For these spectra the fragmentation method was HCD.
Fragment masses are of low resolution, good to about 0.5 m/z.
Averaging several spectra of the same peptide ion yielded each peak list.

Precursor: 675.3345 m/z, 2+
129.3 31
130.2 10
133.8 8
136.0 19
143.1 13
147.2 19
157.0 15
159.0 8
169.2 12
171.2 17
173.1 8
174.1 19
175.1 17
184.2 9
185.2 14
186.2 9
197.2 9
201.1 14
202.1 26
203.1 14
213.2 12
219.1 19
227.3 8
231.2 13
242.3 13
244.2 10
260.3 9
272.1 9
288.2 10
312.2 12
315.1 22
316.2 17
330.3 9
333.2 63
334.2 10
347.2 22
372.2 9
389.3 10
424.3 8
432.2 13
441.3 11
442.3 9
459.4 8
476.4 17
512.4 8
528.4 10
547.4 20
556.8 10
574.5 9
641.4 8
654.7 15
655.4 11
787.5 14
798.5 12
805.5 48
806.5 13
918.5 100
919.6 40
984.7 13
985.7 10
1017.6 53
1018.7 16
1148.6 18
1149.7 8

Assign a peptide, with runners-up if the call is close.
1) NSMVIEEAESLK (99%)

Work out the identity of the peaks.
129.3 [y1-18], 147.2 [y1], 174.1 [a2], 185.2 [b2-17], 202.1 [b2], 242.3 [y2-18], 260.3 [y2], 315.1 [b3-18], 330.3 [y3-17], 333.2 [b3], 347.2 [y3], 432.2 [b4], 476.4 [y4], 528.4 [b5-17], 547.4 [y5], 787.5 [y7-18], 805.5 [y7], 806.5 [y7 M+1], 918.5 [y8], 919.6 [y8 M+1], 1017.6 [y9], 1018.7 [y9 M+1], 1148.6 [y10], 1149.7 [y10 M+1]